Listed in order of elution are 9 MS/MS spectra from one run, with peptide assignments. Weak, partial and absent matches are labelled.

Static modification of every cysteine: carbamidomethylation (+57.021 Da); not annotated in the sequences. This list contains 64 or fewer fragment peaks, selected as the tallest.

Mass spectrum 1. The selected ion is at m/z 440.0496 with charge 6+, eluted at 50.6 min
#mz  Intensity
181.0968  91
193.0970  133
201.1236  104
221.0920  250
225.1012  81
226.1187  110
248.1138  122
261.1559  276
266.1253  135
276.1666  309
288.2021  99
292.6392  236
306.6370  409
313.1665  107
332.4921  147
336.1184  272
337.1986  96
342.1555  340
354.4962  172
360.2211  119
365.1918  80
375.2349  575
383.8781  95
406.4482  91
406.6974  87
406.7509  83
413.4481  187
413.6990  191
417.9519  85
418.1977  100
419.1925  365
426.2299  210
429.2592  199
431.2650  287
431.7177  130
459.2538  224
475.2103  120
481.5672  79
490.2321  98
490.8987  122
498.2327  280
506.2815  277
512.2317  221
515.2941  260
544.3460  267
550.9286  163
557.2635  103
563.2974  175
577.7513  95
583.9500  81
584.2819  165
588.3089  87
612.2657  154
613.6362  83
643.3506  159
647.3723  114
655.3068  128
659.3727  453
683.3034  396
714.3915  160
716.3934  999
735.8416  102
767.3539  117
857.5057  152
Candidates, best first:
  RCGTHAPGWM(ox)VGAHPT(fo)LAQGMVTR	outside chance, 20%
  RCGTHAPGWMVGAHP(ox)T(fo)LAQGMVTR	outside chance, 10%
  RCGTHAPGWMVGAH(ox)PT(fo)LAQGMVTR	outside chance, 10%
Precursor neutral mass: 2634.254 Da
Fragment annotation for the first candidate: internal-APG = 226.1187, internal-GAH = 266.1253, y2 = 276.1666, b5^2 = 306.6370, b6^2 = 342.1555, internal-VGAH = 365.1918, y3 = 375.2349, b8^2 = 419.1925, b4 = 475.2103, b9^2 = 512.2317, y5 = 563.2974, b5 = 612.2657, a6 = 655.3068, b6 = 683.3034

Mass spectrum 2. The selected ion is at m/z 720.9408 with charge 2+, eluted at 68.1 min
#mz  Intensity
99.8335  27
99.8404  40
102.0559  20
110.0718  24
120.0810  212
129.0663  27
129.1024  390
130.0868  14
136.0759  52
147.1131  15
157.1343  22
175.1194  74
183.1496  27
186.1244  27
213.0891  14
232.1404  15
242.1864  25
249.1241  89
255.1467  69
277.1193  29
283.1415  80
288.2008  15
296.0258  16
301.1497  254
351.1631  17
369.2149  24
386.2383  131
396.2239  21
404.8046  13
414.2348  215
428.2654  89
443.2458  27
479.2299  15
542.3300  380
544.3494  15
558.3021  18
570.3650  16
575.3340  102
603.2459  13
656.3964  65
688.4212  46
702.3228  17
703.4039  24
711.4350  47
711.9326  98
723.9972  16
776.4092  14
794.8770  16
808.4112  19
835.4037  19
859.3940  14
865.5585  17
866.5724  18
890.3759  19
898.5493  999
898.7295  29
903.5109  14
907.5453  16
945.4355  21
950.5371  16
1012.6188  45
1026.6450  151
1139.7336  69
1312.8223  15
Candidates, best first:
  KGDIKPLIFPVGR at M+1	secure, 99%
Calculated mass: 1438.8660 Da | Bonds covered: 10 of 12 | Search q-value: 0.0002 | Precursor neutral mass: 1439.867 Da (M+1 peak)
Fragment annotation: imm F = 120.0810, y1 = 175.1194, b2 = 186.1244, y2 = 232.1404, internal-IK = 242.1864, b3-H2O = 283.1415, b3 = 301.1497, a4 = 386.2383, b4-H2O = 396.2239, b4 = 414.2348, y4 = 428.2654, b5 = 542.3300, y5-NH3 = 558.3021, y10^2 = 570.3650, y5 = 575.3340, y12^2 = 656.3964, y6 = 688.4212, prec-H2O^2 = 711.4350, prec-NH3^2 = 711.9326, b8 = 865.5585, y8 = 898.5493, b9 = 1012.6188, y9 = 1026.6450, y10 = 1139.7336

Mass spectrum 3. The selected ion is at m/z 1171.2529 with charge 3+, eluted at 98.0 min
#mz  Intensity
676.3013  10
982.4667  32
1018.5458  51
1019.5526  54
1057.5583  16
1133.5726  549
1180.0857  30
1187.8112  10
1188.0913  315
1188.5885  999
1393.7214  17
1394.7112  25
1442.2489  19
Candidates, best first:
  TVKIWNLDEMAYVETLFGHQDAVTGIDSLSR at M+3	uncertain, 45%
  GFEFTLMVVGESGLGKSTLIDSLFLTDLYDDK at M+1	outside chance, 10%
Precursor neutral mass: 3510.737 Da (M+3 peak)
Fragment annotation for the first candidate: y10 = 1018.5458, y10 isotope = 1019.5526, y11 = 1133.5726, b20-NH3^2 = 1180.0857, b20^2 = 1188.5885

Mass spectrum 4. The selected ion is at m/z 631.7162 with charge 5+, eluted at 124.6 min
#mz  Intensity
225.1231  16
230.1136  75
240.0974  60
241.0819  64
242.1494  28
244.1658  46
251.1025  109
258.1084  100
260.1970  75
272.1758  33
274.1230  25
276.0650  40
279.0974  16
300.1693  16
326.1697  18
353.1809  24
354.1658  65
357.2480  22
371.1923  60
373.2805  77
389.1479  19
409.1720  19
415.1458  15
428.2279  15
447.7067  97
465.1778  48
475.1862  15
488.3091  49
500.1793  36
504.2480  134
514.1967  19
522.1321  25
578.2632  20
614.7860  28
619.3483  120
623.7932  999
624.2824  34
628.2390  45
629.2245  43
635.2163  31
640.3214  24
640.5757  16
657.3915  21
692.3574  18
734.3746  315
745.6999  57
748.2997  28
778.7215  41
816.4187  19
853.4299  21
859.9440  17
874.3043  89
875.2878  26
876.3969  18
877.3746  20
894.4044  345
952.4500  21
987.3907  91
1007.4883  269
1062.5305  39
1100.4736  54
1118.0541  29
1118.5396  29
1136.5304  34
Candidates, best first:
  DYWLQIVCENLHQYYKDQVGKDLPK at M+2	favoured, 75%
  DYWLQIVCEN(deam)LHQYYKDQVGKDLPK at M+1	outside chance, 10%
Precursor neutral mass: 3153.545 Da (M+2 peak)
Fragment annotation for the first candidate: y2 = 244.1658, a2 = 251.1025, b2 = 279.0974, y3 = 357.2480, b3 = 465.1778, b4 = 578.2632, y6 = 657.3915, y17^3 = 692.3574, y18^3 = 745.6999, y19^3 = 778.7215, y20^3 = 816.4187, y14^2 = 859.9440, y18^2 = 1118.0541

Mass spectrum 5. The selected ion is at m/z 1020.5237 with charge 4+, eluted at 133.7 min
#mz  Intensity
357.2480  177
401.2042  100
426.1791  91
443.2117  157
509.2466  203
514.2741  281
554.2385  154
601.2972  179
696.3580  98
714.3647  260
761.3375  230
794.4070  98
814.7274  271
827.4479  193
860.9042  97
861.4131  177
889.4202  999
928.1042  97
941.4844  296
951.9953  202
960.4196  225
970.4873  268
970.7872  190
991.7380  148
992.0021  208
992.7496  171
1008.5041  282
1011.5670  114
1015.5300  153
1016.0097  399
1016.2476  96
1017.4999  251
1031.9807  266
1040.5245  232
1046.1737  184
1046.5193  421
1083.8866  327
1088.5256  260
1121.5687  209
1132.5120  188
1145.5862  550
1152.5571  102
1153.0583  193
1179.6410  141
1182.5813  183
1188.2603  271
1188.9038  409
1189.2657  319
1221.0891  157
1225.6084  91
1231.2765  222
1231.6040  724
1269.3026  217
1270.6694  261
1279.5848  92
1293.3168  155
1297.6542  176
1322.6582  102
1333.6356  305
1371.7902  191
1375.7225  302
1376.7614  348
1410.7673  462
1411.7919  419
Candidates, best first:
  ISALEEALLNLKDPQHQIVQDVLNDFDKQCSPNQR at M+3	probable, 95%
Calculated mass: 4075.0433 Da | Bonds covered: 17 of 34 | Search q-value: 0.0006 | Precursor neutral mass: 4078.066 Da (M+3 peak)
Fragment annotation: internal-SALE = 401.2042, internal-ALEE = 443.2117, y8^2 = 509.2466, y4 = 514.2741, y5 = 601.2972, b7-H2O = 696.3580, b7 = 714.3647, y6 = 761.3375, b8 = 827.4479, y14^2 = 860.9042, y14^2 isotope = 861.4131, y22^3 = 889.4202, y24^3 = 970.4873, y8 = 1017.4999, y17^2 = 1031.9807, y26^3 = 1046.1737, y27^3 = 1083.8866, y18^2 = 1088.5256, y28^3 = 1121.5687, y9 = 1132.5120, y19^2 = 1152.5571, y19^2 isotope = 1153.0583, b31^3 = 1188.2603, y20^2 = 1221.0891, y31^3 = 1231.2765, y31^3 isotope = 1231.6040, y10 = 1279.5848, y22^2 = 1333.6356, b13 = 1410.7673

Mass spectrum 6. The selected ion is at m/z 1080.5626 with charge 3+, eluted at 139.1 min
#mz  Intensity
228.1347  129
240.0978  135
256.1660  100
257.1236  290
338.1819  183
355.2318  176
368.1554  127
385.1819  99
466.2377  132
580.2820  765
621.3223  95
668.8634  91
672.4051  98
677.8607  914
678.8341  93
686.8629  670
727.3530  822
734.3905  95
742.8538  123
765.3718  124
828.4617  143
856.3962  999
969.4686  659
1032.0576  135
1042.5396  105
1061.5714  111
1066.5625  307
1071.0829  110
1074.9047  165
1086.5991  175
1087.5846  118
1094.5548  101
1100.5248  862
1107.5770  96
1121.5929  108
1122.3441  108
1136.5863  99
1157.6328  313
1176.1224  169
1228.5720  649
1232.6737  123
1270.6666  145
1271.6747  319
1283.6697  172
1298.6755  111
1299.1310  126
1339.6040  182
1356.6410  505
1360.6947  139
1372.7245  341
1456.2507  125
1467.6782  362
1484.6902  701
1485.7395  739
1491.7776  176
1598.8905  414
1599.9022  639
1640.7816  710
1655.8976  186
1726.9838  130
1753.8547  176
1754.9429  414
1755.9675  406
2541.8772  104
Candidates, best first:
  IIQLGEREFANTLLGVQQQMLEFNQYR at M+1	secure, 99%
Calculated mass: 3237.6605 Da | Bonds covered: 19 of 26 | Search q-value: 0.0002 | Precursor neutral mass: 3238.666 Da (M+1 peak)
Fragment annotation: internal-VQ = 228.1347, internal-QQ = 257.1236, y2 = 338.1819, b3 = 355.2318, internal-QQQ = 385.1819, y3 = 466.2377, y4 = 580.2820, b12-H2O^2 = 677.8607, y10^2 = 678.8341, b12^2 = 686.8629, y5 = 727.3530, b13-H2O^2 = 734.3905, y11^2 = 742.8538, b15^2 = 828.4617, y6 = 856.3962, y7 = 969.4686, y26^3 = 1042.5396, b19-NH3^2 = 1061.5714, b9 = 1086.5991, y8 = 1100.5248, b10 = 1157.6328, y9 = 1228.5720, b11 = 1271.6747, y10-NH3 = 1339.6040, y10 = 1356.6410, b12 = 1372.7245, y11-NH3 = 1467.6782, y11 = 1484.6902, b14 = 1598.8905, b14 isotope = 1599.9022, y13 = 1640.7816, b15 = 1655.8976, y14 = 1753.8547

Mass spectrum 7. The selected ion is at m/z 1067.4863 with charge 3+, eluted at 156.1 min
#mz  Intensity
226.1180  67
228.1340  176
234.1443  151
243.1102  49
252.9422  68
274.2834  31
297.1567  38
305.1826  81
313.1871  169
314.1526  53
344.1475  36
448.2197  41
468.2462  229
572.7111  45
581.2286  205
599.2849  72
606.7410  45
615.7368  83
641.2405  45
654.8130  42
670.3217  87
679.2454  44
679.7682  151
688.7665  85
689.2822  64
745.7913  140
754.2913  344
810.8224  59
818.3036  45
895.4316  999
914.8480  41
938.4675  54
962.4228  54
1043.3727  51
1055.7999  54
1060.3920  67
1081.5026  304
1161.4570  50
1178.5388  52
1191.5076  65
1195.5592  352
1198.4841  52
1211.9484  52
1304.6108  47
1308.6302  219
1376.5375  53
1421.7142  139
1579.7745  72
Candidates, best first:
  QAIDDDCNQTSQMLSAILNWPQAMYASK at M+1	secure, 99%
Calculated mass: 3198.4420 Da | Bonds covered: 16 of 27 | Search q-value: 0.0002 | Precursor neutral mass: 3199.437 Da (M+1 peak)
Fragment annotation: internal-PQ = 226.1180, internal-LN = 228.1340, y2 = 234.1443, internal-NQ = 243.1102, internal-PQA = 297.1567, y3 = 305.1826, b3 = 313.1871, internal-IDD = 344.1475, y8^2 = 448.2197, y4 = 468.2462, y5 = 599.2849, b6-NH3 = 641.2405, y11^2 = 654.8130, y6 = 670.3217, b7 = 818.3036, y8 = 895.4316, b9-NH3 = 1043.3727, b9 = 1060.3920, y9 = 1081.5026, b10 = 1161.4570, y10-NH3 = 1178.5388, y10 = 1195.5592, y11 = 1308.6302, b12 = 1376.5375, y12 = 1421.7142, y14 = 1579.7745

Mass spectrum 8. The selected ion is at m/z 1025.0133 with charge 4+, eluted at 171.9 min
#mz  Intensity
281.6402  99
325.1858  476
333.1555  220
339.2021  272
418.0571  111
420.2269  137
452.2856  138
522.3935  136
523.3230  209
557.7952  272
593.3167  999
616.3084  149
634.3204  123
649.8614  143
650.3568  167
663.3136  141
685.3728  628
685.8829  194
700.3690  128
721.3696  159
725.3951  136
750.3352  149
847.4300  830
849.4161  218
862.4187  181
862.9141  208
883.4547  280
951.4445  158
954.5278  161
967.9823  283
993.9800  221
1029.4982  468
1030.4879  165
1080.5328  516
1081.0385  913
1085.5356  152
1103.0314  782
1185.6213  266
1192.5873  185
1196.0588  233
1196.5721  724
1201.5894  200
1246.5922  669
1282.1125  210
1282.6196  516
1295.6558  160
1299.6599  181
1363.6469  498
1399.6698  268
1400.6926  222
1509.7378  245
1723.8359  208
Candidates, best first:
  SQQDKLFPGLALAYATWFAASGVYKEFLNQSENWSK at M+2	probable, 90%
Calculated mass: 4094.0214 Da | Bonds covered: 16 of 35 | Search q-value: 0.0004 | Precursor neutral mass: 4096.024 Da (M+2 peak)
Fragment annotation: internal-PGLA = 339.2021, y3 = 420.2269, internal-PGLAL = 452.2856, internal-PGLALA = 523.3230, b10^2 = 557.7952, b11^2 = 593.3167, b12^2 = 649.8614, y5 = 663.3136, b13^2 = 685.3728, b6 = 700.3690, y6 = 750.3352, b7 = 847.4300, y17^2 = 993.9800, y18^2 = 1029.4982, y19^2 = 1103.0314, b11 = 1185.6213, y20^2 = 1196.0588, y21^2 = 1246.5922, y22^2 = 1282.1125, y22^2 isotope = 1282.6196, y23^2 = 1363.6469, y12 = 1509.7378

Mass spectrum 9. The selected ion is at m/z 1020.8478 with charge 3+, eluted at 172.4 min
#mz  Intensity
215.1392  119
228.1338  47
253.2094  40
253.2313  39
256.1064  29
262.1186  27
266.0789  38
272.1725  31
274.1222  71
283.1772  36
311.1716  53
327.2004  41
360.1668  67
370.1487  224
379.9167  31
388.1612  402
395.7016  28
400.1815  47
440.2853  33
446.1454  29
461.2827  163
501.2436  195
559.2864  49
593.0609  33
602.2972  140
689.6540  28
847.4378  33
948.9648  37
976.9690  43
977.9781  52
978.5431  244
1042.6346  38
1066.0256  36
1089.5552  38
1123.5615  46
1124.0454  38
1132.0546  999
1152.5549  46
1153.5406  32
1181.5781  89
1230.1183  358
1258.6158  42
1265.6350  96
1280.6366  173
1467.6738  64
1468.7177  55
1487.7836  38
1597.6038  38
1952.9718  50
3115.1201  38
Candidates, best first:
  (carb)-ASWITPVPGGVGPMTVAMLMMNTVDSAKR	uncertain, 40%
Precursor neutral mass: 3059.522 Da
Fragment annotation: internal-IT = 215.1392, internal-VPGG = 311.1716, a3 = 360.1668, b3-H2O = 370.1487, b3 = 388.1612, y4 = 461.2827, b4 = 501.2436, y5-NH3 = 559.2864, b5 = 602.2972, y18^2 = 976.9690, y22-NH3^2 = 1123.5615, y22^2 = 1132.0546, y10 = 1152.5549, y23^2 = 1181.5781, y24^2 = 1230.1183, y11 = 1265.6350, y25^2 = 1280.6366, y18 = 1952.9718

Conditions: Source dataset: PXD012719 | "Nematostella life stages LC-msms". The sample analysed here came from Nematostella vectensis. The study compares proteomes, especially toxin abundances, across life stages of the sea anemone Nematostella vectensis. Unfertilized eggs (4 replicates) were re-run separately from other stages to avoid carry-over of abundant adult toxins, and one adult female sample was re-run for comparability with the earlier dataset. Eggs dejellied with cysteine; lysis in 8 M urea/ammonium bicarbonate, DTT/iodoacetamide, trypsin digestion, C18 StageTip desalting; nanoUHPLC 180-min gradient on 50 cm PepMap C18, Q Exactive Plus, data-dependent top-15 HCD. Proteins were cut into peptides with trypsin. Fragmentation technique: HCD.